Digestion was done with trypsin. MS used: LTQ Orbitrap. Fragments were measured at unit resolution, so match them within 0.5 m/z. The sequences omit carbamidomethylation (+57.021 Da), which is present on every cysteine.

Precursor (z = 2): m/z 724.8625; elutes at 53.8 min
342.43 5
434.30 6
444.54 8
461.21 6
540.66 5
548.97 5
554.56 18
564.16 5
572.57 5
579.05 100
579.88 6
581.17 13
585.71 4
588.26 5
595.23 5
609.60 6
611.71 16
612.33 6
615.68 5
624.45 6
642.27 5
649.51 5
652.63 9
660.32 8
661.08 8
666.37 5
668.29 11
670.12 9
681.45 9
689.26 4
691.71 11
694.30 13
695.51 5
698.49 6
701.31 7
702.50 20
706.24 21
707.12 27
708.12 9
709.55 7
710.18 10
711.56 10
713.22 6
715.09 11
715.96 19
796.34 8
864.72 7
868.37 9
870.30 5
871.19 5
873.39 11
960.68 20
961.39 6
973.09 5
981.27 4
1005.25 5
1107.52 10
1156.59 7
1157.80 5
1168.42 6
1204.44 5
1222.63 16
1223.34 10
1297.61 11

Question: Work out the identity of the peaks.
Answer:
y4 581.17
y5 710.18
y6 873.39
y8 1107.52
y8 2+ 554.56
y9 1222.63
y9 2+ 611.71
y10 2+ 668.29
b7 868.37
b8 1005.25
b9 1168.42
y4-NH3 564.16
y9-H2O 1204.44
a4 461.21
p-H2O 2+ 715.96

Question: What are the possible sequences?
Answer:
#1 LLDFSYEHYQK[+6.0201] (very high)